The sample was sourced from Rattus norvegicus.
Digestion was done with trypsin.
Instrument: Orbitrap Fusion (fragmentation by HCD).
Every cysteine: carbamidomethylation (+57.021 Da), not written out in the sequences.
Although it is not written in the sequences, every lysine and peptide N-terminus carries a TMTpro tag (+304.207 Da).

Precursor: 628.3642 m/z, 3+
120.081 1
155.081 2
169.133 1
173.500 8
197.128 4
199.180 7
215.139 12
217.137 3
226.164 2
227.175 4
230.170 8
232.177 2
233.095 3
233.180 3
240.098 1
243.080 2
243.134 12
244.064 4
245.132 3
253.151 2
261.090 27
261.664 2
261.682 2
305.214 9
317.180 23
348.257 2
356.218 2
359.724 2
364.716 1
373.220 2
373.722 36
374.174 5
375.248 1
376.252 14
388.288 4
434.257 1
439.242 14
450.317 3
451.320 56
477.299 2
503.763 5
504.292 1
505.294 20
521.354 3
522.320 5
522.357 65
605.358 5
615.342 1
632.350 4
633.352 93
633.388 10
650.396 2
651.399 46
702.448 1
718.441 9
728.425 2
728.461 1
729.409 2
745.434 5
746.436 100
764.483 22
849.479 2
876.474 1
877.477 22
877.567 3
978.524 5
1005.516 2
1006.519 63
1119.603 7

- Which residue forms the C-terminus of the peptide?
  K, lysine.

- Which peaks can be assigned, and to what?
  int. IL-28	199.180
int. EI-28	215.139
int. LM-28	217.137
y1(2+)	226.164
int. IL	227.175
int. ME-28	233.095
int. ME-18	243.080
int. EI	243.134
int. LM	245.132
int. ME	261.090
y2(2+)	261.682
whole tag	305.214
a1	348.257
int. EIL	356.218
int. LME	374.174
b1	376.252
y1	451.320
a2	477.299
b2	505.294
y2	522.357
a3	605.358
b3-18	615.342
b3	633.352
y3-18	633.388
y3	651.399
a4	718.441
b4-18	728.425
b4-17	729.409
b4	746.436
y4	764.483
a5	849.479
b5	877.477
y5	877.567
a6	978.524
b6	1006.519
b7	1119.603

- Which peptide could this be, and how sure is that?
  AEQLMEILEAK
ID confidence: 0.99